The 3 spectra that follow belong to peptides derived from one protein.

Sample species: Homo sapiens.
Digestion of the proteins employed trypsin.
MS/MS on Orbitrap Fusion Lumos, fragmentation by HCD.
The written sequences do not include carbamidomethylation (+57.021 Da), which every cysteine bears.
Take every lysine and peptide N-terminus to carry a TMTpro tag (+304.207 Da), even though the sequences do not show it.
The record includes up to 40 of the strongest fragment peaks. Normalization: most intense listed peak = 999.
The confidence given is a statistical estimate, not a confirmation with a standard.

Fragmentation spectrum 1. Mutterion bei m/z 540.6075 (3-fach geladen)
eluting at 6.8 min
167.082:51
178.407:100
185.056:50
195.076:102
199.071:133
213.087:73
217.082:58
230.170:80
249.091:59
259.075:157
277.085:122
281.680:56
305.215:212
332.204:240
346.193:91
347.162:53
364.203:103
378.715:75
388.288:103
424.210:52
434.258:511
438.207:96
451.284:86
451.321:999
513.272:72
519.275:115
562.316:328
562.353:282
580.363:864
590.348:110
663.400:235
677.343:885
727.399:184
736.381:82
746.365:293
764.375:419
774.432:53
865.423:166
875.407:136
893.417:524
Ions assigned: y1 = 451.321, y2 = 580.363, y3 = 727.399, y3++ = 364.203, b1 = 434.258, b2 = 562.316, b3 = 677.343, b4 = 764.375, b5 = 893.417, y2-H2O = 562.353, y2-H2O++ = 281.680, y3-CH4SO = 663.400, y3-CH4SO++ = 332.204, b4-H2O = 746.365, b5-H2O = 875.407, a4 = 736.381, a5 = 865.423, precursor-CH4SO+++ = 519.275, internal-SE-H2O = 199.071, internal-SE = 217.082, internal-EM(ox)-CO = 249.091, internal-EM(ox)-H2O = 259.075, internal-EM(ox) = 277.085, tag ion = 305.215
Sequence: EQDSEM(ox)EK (firm, 99%)

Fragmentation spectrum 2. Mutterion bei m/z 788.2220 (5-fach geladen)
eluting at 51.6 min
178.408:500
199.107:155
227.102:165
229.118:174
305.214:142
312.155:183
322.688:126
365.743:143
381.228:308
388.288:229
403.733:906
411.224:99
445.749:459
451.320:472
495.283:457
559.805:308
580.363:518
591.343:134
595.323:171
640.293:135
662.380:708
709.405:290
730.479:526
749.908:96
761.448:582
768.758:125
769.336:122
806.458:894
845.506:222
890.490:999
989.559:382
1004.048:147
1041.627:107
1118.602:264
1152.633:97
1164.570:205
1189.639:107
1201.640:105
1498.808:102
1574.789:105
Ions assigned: y1 = 451.320, y2 = 580.363, y3 = 709.405, y4 = 806.458, y4++ = 403.733, y8 = 1164.570, y12 = 1574.789, y13++ = 1004.048, y16++ = 1152.633, y16+++ = 768.758, b3 = 591.343, b4 = 662.380, b5 = 761.448, b6 = 890.490, b7 = 989.559, b8 = 1118.602, b9 = 1189.639, y17-NH3++ = 1201.640, internal-PT = 199.107, internal-EP = 227.102, internal-VE = 229.118, internal-PVD = 312.155, internal-PVDV = 411.224, internal-PTVK = 730.479, tag ion = 305.214
Sequence: QGTAVEVEAESLDPTVKPVDVGGDEPEEK (firm, 99%)

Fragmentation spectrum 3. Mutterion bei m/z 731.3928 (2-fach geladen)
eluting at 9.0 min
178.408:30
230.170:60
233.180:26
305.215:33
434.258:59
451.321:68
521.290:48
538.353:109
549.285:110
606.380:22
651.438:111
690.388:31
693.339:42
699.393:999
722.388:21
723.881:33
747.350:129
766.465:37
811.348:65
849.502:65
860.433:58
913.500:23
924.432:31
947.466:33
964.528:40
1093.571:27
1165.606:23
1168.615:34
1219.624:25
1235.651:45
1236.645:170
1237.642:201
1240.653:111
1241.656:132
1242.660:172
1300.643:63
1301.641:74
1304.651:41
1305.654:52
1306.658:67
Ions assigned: y1 = 451.321, y2 = 538.353, y3 = 651.438, y4 = 766.465, y5 = 913.500, b1 = 434.258, b2 = 549.285, b4 = 811.348, b5 = 924.432, y5-CH4SO = 849.502, y6-CH4SO = 964.528, b4-CH4SO = 747.350, b5-CH4SO = 860.433, b6-CH4SO = 947.466, a2 = 521.290, precursor-CH4SO++ = 699.393, precursor-H2O++ = 722.388, tag ion = 305.215
Sequence: EDM(ox)DISK (firm, 99%)

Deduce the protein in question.
Nuclear autoantigenic sperm protein (NASP, P49321).

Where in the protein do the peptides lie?
EQDSEMEK (173-180), EDMDISK (184-190), QGTAVEVEAESLDPTVKPVDVGGDEPEEK (289-317).

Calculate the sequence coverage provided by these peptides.
44/788 residues (6%).